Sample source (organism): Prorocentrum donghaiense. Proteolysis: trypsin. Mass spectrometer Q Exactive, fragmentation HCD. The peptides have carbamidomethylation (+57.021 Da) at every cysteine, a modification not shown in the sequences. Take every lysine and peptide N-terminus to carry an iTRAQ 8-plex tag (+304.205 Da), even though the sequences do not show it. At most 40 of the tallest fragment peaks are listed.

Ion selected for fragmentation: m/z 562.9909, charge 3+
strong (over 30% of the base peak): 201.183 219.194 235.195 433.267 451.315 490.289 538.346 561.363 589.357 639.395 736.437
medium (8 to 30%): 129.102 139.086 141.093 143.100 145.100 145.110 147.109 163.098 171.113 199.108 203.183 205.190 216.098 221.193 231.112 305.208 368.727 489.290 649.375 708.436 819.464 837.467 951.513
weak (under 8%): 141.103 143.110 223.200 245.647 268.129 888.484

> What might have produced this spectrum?
QGVFTNPTSK 0.99

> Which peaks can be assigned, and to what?
int. PT-28 at 171.113; int. PT at 199.108; int. TN at 216.098; intact tag at 305.208; y4^2+ at 368.727; b1 at 433.267; y1 at 451.315; b2 at 490.289; y2 at 538.346; a3 at 561.363; b3 at 589.357; y3 at 639.395; b5-18 at 819.464; b5 at 837.467; b6 at 951.513

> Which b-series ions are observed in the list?
b1, b2, b3, b5 and b6.